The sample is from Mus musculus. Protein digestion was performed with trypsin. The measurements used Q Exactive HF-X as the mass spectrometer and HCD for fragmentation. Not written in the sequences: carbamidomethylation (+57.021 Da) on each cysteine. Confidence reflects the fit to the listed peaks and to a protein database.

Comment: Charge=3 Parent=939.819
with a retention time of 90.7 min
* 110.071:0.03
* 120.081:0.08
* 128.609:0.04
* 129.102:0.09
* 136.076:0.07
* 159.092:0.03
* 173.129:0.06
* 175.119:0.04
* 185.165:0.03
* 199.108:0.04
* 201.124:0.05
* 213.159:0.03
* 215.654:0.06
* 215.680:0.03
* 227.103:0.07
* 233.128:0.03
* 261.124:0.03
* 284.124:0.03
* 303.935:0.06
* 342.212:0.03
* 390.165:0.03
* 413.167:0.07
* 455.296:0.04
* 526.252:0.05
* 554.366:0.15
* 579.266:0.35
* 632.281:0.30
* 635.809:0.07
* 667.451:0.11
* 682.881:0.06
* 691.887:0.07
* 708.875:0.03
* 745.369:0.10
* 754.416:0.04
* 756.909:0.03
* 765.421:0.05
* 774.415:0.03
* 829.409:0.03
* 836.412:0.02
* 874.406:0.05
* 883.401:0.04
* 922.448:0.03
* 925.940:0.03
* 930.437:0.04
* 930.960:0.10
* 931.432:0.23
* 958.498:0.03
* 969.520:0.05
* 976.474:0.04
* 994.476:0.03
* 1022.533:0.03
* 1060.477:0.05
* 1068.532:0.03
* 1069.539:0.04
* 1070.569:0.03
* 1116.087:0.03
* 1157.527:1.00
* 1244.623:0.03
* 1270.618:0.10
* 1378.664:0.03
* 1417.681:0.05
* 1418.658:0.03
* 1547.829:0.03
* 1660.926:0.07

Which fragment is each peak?
y1 (175.12); y5 (632.28); y6 (745.37); y7 (874.41); y8 (931.43); y9 (1060.48); y10 (1157.53); y10 2+ (579.27); y11 (1270.62); y11 2+ (635.81); y12 (1417.68); b3 (342.21); b4 (455.30); b5 (554.37); b6 (667.45); b15 (1547.83); b15 2+ (774.42); b16 (1660.93); b14-H2O 2+ (691.89); b15-H2O 2+ (765.42); VL-CO internal (185.17); PE-CO internal (199.11); VL internal (213.16); PE internal (227.10); PEG internal (284.12); PEGE internal (413.17); PEGEL internal (526.25); Imm-F (120.08)

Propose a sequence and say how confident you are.
KNVLVIGTTGSQTTFLPEGELPECAR [high, 99%]

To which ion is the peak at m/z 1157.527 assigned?
m/z 1157.527 is y10: the last 10 residues (PEGELPECAR), charge 1+.

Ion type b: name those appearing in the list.
b3, b4, b5, b6, b15 and b16.

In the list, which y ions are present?
y1, y5, y6, y7, y8, y9, y10, y11 and y12.

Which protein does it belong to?
Protein DDI1 homolog 2 (Ddi2, A2ADY9), residues 338 to 363.